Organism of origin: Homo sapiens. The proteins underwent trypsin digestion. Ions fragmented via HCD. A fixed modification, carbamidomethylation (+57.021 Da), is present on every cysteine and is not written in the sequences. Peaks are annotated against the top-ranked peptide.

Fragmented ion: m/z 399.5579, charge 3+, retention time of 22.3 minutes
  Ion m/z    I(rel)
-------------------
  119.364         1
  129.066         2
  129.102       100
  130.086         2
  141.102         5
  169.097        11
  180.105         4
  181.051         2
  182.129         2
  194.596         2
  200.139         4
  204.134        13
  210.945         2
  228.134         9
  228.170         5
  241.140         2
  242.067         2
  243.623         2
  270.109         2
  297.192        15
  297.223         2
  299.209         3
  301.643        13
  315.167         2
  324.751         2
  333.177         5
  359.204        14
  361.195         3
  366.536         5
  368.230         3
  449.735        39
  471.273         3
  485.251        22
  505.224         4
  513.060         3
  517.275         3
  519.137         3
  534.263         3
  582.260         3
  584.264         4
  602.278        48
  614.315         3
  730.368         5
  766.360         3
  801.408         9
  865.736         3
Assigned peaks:
y2: 204.13
y3: 333.18
y5: 505.22
y6: 602.28
y6++: 301.64
y7: 730.37
y8: 801.41
y9++: 449.74
y10++: 485.25
y11+++: 366.54
b2: 228.17
b3: 299.21
y1-H2O: 129.10
y1-NH3: 130.09
y3-H2O: 315.17
y6-H2O: 584.26
b3-H2O++: 141.10
internal AP: 169.10
internal KA: 200.14
internal PGD: 270.11
internal KAP: 297.19
internal KAPA: 368.23
Suggested sequence: VKAPAKPGDEGK
Confidence: 99%
Lower-ranked matches: n/a
Modified residues: none | Formula: C52H89N15O17 | Share of listed intensity explained: 81% | Bonds covered: 9 of 11 | Precursor neutral mass: 1195.652 Da | Residues the ladder does not order: G8-D9, G11-K12